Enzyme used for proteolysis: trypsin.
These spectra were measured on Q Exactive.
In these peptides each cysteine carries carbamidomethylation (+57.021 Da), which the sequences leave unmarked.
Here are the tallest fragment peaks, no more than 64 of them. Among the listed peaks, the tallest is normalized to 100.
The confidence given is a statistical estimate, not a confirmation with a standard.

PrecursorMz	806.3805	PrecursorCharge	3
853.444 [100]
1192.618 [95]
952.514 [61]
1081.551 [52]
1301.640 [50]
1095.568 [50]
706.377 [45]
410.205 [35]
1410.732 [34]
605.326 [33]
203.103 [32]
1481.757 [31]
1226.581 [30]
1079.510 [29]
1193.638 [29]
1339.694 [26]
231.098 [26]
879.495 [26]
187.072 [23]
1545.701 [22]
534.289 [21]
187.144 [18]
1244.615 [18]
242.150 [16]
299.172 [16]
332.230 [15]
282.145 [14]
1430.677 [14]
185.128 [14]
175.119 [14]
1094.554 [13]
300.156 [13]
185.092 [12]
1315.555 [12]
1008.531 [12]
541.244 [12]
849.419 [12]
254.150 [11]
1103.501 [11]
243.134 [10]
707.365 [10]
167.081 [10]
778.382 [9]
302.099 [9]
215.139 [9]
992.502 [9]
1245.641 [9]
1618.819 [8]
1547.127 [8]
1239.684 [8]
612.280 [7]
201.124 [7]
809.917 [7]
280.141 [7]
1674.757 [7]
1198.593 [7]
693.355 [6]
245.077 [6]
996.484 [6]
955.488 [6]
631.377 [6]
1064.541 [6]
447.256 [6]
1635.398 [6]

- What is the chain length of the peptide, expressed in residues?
  Its length is 22 residues.

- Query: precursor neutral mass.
  Computed: 2416.120 Da. Method: (m/z − 1.00728) × 3.

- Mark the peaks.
  332.230 (y3 +GKK), 447.256 (y4 +D), 534.289 (y5 +S), 605.326 (y6 +A), 706.377 (y7 +T), 853.444 (y8 +F), 952.514 (y9 +V), 1081.551 (y10 +E), 1244.615 (y11 +Y), 1301.640 (y12 +G), 1430.677 (y13 +E), 1545.701 (y14 +D), 1674.757 (y15 +E), 187.072 (b2 +EG), 300.156 (b3 +L), 282.145 (b3-H2O), 410.205 (b4-H2O), 541.244 (b5-H2O), 612.280 (b6-H2O), 185.128 (int. AL), 215.139 (int. LE-CO), 242.150 (int. LQ), 243.134 (int. LE), 245.077 (int. ED), 299.172 (int. GLQ), 302.099 (int. DEG)

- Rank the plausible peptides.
  EGLQMALEDEGYEVFTASDGKK (confidence 99%)
Probable second peptide in the scan: TEADLQAAHAAFPSETFTELIR, 3+, precursor 806.74. Ions: 175.119 (y1), 231.098 (b2), 631.377 (y5), 879.495 (y7), 1008.531 (y8), 1079.510 (b11), 1095.568 (y9), 1192.618 (y10), 1226.581 (b12), 1339.694 (y11), 1410.732 (y12), 1481.757 (y13), 1618.819 (y14)